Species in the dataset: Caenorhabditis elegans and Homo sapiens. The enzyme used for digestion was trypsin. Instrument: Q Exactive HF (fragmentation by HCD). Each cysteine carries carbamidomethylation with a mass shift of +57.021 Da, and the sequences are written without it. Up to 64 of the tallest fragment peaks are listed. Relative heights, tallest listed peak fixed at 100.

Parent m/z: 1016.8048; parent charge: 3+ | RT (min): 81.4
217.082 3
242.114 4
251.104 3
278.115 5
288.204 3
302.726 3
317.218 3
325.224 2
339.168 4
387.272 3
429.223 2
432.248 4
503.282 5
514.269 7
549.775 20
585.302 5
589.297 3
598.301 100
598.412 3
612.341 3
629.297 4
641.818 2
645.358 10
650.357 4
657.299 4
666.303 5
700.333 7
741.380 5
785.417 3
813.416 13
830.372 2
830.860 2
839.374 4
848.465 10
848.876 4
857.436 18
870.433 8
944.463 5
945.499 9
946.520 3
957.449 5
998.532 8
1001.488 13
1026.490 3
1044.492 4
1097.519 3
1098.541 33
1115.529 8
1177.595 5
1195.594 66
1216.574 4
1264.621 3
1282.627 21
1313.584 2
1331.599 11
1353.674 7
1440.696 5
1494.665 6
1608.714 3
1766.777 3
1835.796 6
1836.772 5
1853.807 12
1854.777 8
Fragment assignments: [(217.082, "int(ES)"), (242.114, "int(PGS)"), (278.115, "int(YN)"), (288.204, "y2"), (325.224, "b3"), (339.168, "int(SPPG)"), (387.272, "y3"), (429.223, "y7²⁺"), (549.775, "y10²⁺"), (589.297, "y11-H2O²⁺"), (598.301, "y11²⁺"), (612.341, "b6"), (641.818, "y12²⁺"), (645.358, "y5"), (657.299, "b13-H2O²⁺"), (666.303, "b13²⁺"), (741.380, "b7"), (839.374, "b16-H2O²⁺"), (857.436, "y7"), (870.433, "b8"), (944.463, "y8"), (957.449, "b9"), (1001.488, "y9"), (1026.490, "b10-H2O"), (1044.492, "b10"), (1097.519, "b11-H2O"), (1098.541, "y10"), (1115.529, "b11"), (1177.595, "y11-H2O"), (1195.594, "y11"), (1216.574, "b12"), (1264.621, "y12-H2O"), (1282.627, "y12"), (1313.584, "b13-H2O"), (1331.599, "b13"), (1353.674, "y13"), (1440.696, "y14"), (1494.665, "b14"), (1608.714, "b15"), (1766.777, "b17"), (1835.796, "b18-H2O"), (1836.772, "b18-NH3"), (1853.807, "b18")]
Best match: KPVESAEESSATDYNSASPPGSPDEEVLR
ID confidence: almost certain
Alternatives: -
Modifications: none
Formula: C127H198N34O53
Calculated monoisotopic mass: 3047.3843 Da
Error: +2.7 ppm
Explained intensity: 80%
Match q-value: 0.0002
Protein: SRP54-type proteins GTP-binding domain-containing protein (CELE_F38A1.8, G4RYA5)
Protein positions: 180-208
Precursor neutral mass: 3047.393 Da